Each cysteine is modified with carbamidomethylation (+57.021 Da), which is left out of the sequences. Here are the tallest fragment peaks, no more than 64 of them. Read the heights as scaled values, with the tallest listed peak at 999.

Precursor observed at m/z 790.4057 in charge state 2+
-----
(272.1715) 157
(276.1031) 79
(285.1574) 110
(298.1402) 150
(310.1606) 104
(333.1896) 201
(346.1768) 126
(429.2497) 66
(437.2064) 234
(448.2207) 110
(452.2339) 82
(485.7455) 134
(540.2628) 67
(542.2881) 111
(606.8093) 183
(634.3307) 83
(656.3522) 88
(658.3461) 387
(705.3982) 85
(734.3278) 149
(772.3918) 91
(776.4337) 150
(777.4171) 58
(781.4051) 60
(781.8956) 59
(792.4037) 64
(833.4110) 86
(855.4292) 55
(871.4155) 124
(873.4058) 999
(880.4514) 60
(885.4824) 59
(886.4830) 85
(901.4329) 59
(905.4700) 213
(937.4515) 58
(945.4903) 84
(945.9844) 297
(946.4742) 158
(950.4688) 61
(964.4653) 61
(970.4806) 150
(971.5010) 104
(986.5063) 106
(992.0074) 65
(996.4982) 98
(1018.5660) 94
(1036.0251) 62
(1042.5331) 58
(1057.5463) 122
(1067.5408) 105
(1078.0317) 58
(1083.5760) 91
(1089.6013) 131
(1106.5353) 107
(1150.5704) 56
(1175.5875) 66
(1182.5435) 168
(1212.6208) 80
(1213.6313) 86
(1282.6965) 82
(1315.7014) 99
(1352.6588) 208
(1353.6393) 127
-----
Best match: YTPEALEAATSLASR - 0.90
Modifications: none
Precursor error: +5.0 ppm
Share of listed intensity explained: 21%
Cleavages seen: 8 of 14
Protein: ATP-dependent Clp protease ATP-binding subunit (HNV28_15470, A0A7Y4MR74)
Residues whose order the peaks leave open: Y1-T2, P3-E4, T10-L12, A13-R15
Labelled peaks:
333.19	y(3)
429.25	y(4)-NH3
658.35	y(13)^2+
705.40	y(7)
776.43	y(8)
781.41	precursor-H2O^2+
781.90	precursor-NH3^2+
905.47	y(9)
946.47	b(9)
1018.57	y(10)
1089.60	y(11)
1315.70	y(13)

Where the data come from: Material from Myxococcus xanthus was analysed. Recorded for this sample: material: cells; treatment: biotin 100 µM and cephalexin 35 µg/ml; time: 4 h; medium: 1% CTT liquid medium; extract: streptavidin enrichment of biotinylated proteins, on-bead tryptic digest. Peptides were produced with trypsin as the protease. Mass spectrometer Orbitrap Exploris 480, fragmentation HCD.